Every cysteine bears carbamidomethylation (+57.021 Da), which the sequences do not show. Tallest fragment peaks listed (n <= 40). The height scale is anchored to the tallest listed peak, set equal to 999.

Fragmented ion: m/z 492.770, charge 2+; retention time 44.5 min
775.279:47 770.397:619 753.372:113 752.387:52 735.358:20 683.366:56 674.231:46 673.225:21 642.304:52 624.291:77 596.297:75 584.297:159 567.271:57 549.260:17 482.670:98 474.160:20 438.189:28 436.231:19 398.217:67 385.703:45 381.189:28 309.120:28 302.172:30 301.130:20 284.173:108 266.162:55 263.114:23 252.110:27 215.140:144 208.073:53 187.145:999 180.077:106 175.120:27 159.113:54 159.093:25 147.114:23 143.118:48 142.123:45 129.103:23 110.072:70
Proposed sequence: TISVWNHK
Confidence in the match: firm, 99%
Other possibilities: none close
PTMs: none; Chemical formula: C45H69N13O12; Monoisotopic mass: 983.5189 Da; Measured neutral mass: 983.525 Da; Order not fixed by the main ion series: T1-I2
Peak identities:
147.114,y(1)
284.173,y(2)
398.217,y(3)
584.297,y(4)
683.366,y(5)
770.397,y(6)
385.703,y(6)^2+
215.140,b(2)
302.172,b(3)
129.103,y(1)-H2O
266.162,y(2)-H2O
381.189,y(3)-NH3
567.271,y(4)-NH3
752.387,y(6)-H2O
753.372,y(6)-NH3
187.145,a(2)
252.110,internal-NH
301.130,internal-WN
438.189,internal-WNH
110.072,Imm-H
159.093,Imm-W

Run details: The sample material stems from Homo sapiens. Fragmentation technique: HCD.